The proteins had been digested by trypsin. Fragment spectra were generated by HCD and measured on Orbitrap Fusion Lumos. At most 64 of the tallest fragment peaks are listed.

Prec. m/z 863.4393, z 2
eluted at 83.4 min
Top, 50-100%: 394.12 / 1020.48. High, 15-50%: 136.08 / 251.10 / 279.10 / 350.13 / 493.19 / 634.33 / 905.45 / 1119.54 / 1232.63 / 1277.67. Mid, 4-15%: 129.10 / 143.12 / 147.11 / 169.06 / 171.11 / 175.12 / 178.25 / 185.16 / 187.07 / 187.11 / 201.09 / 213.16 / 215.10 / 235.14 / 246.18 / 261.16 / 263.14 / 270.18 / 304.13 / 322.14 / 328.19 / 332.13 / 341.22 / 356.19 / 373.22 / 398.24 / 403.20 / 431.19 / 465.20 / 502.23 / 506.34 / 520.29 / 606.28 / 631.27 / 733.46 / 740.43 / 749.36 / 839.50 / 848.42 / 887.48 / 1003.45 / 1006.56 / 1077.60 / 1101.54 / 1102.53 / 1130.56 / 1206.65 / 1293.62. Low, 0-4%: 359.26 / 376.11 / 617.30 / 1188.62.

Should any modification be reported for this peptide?
None.

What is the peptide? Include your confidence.
EGYVAEATGDNIFIVK
Match confidence: 99%

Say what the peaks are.
129.10 (y1-H2O+) | 136.08 (immonium Y) | 147.11 (y1+) | 169.06 (b2-H2O+) | 187.07 (b2+) | 246.18 (y2+) | 322.14 (a3+) | 332.13 (b3-H2O+) | 350.13 (b3+) | 359.26 (y3+) | 431.19 (b4-H2O+) | 502.23 (b5-H2O+) | 506.34 (y4+) | 733.46 (y6+) | 1006.56 (y9+) | 1077.60 (y10+) | 1188.62 (y11-H2O+) | 1206.65 (y11+) | 1277.67 (y12+)
Probable second peptide in the scan: DYDVIVDGVDNFPTR, charge 2, m/z 862.91; its peaks: 175.12 (y1+) | 279.10 (b2+) | 373.22 (y3+) | 394.12 (b3+) | 493.19 (b4+) | 520.29 (y4+) | 606.28 (b5+) | 634.33 (y5+) | 749.36 (y6+) | 848.42 (y7+) | 905.45 (y8+) | 1020.48 (y9+) | 1119.54 (y10+) | 1232.63 (y11+)